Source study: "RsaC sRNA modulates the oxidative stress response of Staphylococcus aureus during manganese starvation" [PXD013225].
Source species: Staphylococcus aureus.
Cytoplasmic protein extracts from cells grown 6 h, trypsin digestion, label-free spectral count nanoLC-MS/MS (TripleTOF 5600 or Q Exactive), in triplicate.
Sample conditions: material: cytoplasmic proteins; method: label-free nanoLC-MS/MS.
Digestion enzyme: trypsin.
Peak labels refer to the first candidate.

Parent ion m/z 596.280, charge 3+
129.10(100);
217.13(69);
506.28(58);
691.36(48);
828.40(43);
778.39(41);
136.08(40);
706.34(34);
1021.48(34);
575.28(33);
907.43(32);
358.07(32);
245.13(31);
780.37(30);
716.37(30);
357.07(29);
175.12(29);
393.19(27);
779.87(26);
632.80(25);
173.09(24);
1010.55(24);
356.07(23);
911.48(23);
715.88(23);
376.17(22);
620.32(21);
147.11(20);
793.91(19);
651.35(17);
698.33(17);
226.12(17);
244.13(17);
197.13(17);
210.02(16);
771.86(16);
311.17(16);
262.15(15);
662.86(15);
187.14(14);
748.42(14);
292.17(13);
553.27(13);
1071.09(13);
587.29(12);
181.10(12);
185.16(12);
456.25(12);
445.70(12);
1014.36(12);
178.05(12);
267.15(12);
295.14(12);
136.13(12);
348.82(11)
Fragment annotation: y1 at 175.12, y2 at 262.15, b3 at 376.17, y3 at 393.19, y8-NH3++ at 445.70, y4 at 506.28, y10++ at 575.28, y11++ at 632.80, y6 at 691.36, y12++ at 706.34, y7 at 778.39, y13++ at 779.87, y13++ 13C at 780.37, y14++ at 828.40, y8 at 907.43, y9 at 1021.48
Assignment: MPFFDKNESGQLMSR (prob. 0.99)
Mods: none | Formula: C77H119N21O24S2 | Bond coverage: 13 of 14 | Measured neutral mass: 1785.818 Da | Order not shown by the fragments: G10-Q11